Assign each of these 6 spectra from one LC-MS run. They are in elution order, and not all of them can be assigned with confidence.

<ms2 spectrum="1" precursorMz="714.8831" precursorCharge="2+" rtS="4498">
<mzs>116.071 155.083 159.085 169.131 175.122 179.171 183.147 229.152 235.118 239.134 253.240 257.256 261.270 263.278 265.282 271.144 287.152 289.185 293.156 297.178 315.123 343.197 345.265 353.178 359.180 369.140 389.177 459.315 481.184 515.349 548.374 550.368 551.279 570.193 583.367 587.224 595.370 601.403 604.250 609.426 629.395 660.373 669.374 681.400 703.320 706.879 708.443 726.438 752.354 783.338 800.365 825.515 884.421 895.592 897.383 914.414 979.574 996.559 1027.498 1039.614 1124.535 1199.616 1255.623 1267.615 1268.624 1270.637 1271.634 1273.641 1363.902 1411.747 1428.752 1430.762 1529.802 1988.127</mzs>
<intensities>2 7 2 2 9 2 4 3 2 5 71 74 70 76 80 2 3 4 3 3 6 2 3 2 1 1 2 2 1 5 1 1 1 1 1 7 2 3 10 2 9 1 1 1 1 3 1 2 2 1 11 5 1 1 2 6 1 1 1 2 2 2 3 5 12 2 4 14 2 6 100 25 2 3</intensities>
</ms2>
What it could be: {"[+304.2071]-PLNPVPGC[+57.0215]DR": 0.90}
Elemental formula: C55[13C]7H102N16[15N]2O18S
Error: +0.1 ppm
Interpreted peaks:
ion	m/z
y1	175.122
y5	604.250
y6	703.320
y7	800.365
y8	914.414
y9	1027.498
b2	515.349
b3	629.395
b4	726.438
b5	825.515
b7	979.574
y5-NH3	587.224
y7-NH3	783.338
y8-NH3	897.383
b4-H2O	708.443
a3	601.403
parent	1428.752

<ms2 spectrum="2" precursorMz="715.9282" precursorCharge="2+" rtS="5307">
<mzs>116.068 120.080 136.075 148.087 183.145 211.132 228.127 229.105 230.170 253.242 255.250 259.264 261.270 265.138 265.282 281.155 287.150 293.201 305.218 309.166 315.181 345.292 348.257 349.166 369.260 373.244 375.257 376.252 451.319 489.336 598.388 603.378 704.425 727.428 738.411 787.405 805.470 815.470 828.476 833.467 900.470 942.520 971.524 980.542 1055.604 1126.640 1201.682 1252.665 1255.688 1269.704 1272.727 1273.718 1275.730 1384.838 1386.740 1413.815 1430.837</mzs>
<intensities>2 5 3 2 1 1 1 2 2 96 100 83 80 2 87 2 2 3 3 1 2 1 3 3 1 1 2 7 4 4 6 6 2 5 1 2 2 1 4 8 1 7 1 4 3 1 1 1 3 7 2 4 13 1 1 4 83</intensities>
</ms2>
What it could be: {"[+304.2071]-AINTEFK[+304.2071]": 0.90}
Elemental formula: C53[13C]14H109N11[15N]4O18
Error: -0.5 ppm
Interpreted peaks:
ion	m/z
y1	451.319
y2	598.388
y3	727.428
y4	828.476
y5	942.520
y6	1055.604
b1	376.252
b2	489.336
b3	603.378
b4	704.425
b5	833.467
b6	980.542
a1	348.257
a5	805.470
F immonium	120.080

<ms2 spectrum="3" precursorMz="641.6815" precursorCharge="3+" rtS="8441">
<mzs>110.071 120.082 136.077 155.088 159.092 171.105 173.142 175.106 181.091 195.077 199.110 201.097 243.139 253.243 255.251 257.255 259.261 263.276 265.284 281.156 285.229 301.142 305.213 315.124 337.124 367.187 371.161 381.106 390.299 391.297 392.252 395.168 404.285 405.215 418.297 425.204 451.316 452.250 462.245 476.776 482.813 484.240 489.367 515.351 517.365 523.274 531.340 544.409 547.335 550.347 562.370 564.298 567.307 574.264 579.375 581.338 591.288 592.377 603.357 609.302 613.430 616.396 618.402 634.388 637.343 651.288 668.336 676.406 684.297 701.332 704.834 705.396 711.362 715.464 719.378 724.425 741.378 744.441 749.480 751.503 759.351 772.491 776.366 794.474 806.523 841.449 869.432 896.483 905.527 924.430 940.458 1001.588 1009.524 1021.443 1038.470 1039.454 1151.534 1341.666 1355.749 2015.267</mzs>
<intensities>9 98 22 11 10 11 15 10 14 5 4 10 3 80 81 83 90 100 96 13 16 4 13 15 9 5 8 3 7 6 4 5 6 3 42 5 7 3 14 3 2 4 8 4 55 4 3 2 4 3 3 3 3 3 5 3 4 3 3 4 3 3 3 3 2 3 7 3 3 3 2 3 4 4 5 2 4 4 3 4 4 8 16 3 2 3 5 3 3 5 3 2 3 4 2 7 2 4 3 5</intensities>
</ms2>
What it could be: {"[+304.2071]-LVPTGLDFGQEGFT[-18.0106]R": 0.85, "something unlisted": 0.15}
Elemental formula: C82[13C]7H136N20[15N]2O25
Error: +0.2 ppm
Interpreted peaks:
ion	m/z
y4	462.245
y5	591.288
y7	776.366
y9	1038.470
y10	1151.534
b1	418.297
b2	517.365
b4	715.464
b5	772.491
y5-NH3	574.264
y6-H2O	701.332
y9-NH3	1021.443
a1	390.299
a2	489.367
int. PTGLD	484.240
F immonium	120.082
intact tag	305.213

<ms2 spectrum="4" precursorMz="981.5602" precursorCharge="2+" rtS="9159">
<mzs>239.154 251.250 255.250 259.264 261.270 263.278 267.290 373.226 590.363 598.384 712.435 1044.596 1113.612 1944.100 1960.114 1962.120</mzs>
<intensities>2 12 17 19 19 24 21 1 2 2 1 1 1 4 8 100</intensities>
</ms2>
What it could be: {"[+304.2071]-TLAGDVFELNFK[+304.2071]": 0.60, "something unlisted": 0.40}
Interpreted peaks:
ion	m/z
y2	598.384
y3	712.435
parent	1962.120

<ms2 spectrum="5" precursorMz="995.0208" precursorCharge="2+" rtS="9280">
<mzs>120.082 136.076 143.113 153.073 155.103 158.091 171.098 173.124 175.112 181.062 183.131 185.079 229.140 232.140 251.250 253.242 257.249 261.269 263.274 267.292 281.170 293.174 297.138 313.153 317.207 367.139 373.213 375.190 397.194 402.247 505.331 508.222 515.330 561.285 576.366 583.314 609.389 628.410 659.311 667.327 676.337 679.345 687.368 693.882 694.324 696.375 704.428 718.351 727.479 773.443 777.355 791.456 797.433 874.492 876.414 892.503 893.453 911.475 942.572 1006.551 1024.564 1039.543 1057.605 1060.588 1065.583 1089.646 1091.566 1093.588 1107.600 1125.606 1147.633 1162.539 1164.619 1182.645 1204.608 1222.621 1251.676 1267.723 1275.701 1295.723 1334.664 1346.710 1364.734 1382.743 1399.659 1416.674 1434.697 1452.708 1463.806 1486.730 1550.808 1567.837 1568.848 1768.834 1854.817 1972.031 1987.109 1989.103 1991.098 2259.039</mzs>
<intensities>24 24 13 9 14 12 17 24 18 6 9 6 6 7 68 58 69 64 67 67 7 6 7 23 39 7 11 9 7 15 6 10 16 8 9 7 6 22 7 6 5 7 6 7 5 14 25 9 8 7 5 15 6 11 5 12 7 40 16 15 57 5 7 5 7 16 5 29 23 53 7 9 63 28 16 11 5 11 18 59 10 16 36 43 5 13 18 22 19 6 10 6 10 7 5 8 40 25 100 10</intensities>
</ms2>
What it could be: {"[+304.2071]-IDYTNLTGISVSSLSD": 0.99}
Elemental formula: C80[13C]7H142N18[15N]2O32
Error: -0.2 ppm
Interpreted peaks:
ion	m/z
y5	508.222
y7	694.324
b4	797.433
b5	911.475
b6	1024.564
b7	1125.606
b9	1295.723
b10	1382.743
b12	1568.848
b5-H2O	893.453
b6-H2O	1006.551
b7-H2O	1107.600
b8-H2O	1164.619
b10-H2O	1364.734
b11-H2O	1463.806
a2	505.331
a9	1267.723
Y immonium	136.076

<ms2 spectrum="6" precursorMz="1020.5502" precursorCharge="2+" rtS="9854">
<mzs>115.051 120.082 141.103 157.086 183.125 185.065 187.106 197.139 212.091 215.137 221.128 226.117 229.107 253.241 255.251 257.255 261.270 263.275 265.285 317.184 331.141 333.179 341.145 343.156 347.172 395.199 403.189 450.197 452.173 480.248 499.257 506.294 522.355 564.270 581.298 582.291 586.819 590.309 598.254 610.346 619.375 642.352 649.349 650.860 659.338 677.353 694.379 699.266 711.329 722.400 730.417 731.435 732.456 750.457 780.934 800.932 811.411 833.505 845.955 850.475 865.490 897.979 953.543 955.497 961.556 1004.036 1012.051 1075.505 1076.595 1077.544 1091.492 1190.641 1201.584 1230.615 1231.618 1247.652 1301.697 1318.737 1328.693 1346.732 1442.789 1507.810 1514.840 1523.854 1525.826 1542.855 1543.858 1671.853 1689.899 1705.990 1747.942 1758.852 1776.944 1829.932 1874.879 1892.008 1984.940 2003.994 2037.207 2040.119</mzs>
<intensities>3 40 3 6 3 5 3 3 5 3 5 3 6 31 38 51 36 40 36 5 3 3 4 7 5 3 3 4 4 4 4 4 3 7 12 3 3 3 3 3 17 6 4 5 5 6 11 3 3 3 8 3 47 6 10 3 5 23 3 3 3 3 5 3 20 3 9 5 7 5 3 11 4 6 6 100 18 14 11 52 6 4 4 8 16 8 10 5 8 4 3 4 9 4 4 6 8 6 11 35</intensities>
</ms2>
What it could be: {"[+304.2071]-SNLLTQDNGVLTFSNL": 0.99}
Elemental formula: C83[13C]7H147N21[15N]2O30
Error: -0.1 ppm
Interpreted peaks:
ion	m/z
y3	333.179
y4	480.248
y5	581.298
y6	694.379
y8	850.475
b2	506.294
b3	619.375
b4	732.456
b5	833.505
b6	961.556
b7	1076.595
b8	1190.641
b9	1247.652
b10	1346.732
y5-NH3	564.270
y6-NH3	677.353
b9-NH3	1230.615
b11-NH3	1442.789
b12-H2O	1542.855
b12-NH3	1543.858
b13-H2O	1689.899
b14-H2O	1776.944
b15-NH3	1892.008
a10	1318.737
parent-NH3(2+)	1012.051
int. TFSN	450.197
F immonium	120.082
b9-NH3 iso1	1231.618

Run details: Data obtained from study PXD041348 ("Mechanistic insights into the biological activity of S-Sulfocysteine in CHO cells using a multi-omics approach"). Organism: Cricetulus griseus. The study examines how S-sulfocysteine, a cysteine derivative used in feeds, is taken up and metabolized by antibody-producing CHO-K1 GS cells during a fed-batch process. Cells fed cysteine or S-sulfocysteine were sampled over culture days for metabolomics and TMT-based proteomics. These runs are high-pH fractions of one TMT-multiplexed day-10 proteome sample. Sample details: run type: fraction series; strain: CHO-K1 GS; material: cells; extract: tryptic peptides, high pH reversed-phase fraction; fraction: fraction 3. Digestion was done with trypsin. Instrument | timsTOF Pro.